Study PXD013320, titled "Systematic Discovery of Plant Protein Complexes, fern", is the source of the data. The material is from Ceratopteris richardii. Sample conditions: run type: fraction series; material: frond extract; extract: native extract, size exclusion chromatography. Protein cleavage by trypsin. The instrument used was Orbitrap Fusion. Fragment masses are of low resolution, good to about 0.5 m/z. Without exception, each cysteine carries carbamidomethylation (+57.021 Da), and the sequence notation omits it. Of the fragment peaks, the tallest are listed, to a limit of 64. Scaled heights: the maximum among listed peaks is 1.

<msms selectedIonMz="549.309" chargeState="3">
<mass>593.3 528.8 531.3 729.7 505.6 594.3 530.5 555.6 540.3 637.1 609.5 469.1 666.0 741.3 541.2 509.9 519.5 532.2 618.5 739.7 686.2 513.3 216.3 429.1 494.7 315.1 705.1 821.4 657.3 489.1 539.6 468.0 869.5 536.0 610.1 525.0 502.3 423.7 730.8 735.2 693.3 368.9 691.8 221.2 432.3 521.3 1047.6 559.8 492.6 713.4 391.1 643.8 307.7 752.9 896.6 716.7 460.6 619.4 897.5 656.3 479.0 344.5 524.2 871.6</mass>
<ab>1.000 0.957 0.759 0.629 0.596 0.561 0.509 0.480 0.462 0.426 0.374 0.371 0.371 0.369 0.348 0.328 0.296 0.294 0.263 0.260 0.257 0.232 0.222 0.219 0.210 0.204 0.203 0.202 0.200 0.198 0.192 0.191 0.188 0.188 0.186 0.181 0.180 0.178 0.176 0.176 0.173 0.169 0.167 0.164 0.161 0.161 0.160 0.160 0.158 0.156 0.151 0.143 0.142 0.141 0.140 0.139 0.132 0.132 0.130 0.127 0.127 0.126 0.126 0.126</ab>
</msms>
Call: SDIIVAPSILSANFAK, probability 98%
Mods: none
Monoisotopic mass: 1644.9087 Da
Share of listed intensity explained: 19%
Bond coverage: 8 of 15
Measured neutral mass: 1644.905 Da
Order taken from the database: S1-I3, P7-S8, S11-A12, N13-K16
What each peak is:
479.0 y4
637.1 y6 +SA
432.3 y8(2+) +IL
1047.6 y10 +PS
524.2 y10(2+)
559.8 y11(2+) +A
609.5 y12(2+) +V
666.0 y13(2+) +I
429.1 b4
896.6 b9
505.6 b10(2+) +L
741.3 b15-H2O(2+)